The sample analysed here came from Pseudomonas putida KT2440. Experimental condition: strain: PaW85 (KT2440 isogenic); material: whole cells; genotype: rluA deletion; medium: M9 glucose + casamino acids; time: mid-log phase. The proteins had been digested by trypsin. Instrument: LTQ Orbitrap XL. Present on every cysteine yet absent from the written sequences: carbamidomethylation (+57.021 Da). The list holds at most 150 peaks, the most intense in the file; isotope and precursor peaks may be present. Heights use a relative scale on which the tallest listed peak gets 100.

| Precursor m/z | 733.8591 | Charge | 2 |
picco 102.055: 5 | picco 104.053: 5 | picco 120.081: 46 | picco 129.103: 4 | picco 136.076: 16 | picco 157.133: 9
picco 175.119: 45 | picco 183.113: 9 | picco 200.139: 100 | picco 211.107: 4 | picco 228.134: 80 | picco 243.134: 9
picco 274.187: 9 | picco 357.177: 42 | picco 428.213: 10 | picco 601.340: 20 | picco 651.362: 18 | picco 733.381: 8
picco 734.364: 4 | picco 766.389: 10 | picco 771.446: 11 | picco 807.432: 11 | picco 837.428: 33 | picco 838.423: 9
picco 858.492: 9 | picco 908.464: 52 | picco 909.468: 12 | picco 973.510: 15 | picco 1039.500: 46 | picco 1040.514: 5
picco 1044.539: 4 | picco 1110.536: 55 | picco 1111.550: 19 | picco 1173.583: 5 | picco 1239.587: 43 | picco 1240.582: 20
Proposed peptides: {"NLEAMAADMFVVR": "99%"}
PTMs: none; Chemical formula: C63H103N17O19S2; Theoretical neutral mass: 1465.7058 Da; Bonds covered: 9 of 12; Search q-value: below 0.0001; Species: Pseudomonas putida; Neutral mass: 1465.704 Da; Order taken from the database: N1-L2, M9-V11
Matched peaks: imm(E) 102.055, imm(M) 104.053, imm(F) 120.081, y1 175.119, a2 200.139, b2-NH3 211.107, b2 228.134, LE internal 243.134, y2 274.187, b3 357.177, b4 428.213, y5 651.362, y6 766.389, y7 837.428, y8 908.464, y8 iso1 909.468, y9 1039.500, y10 1110.536, y10 iso1 1111.550, y11 1239.587, y11 iso1 1240.582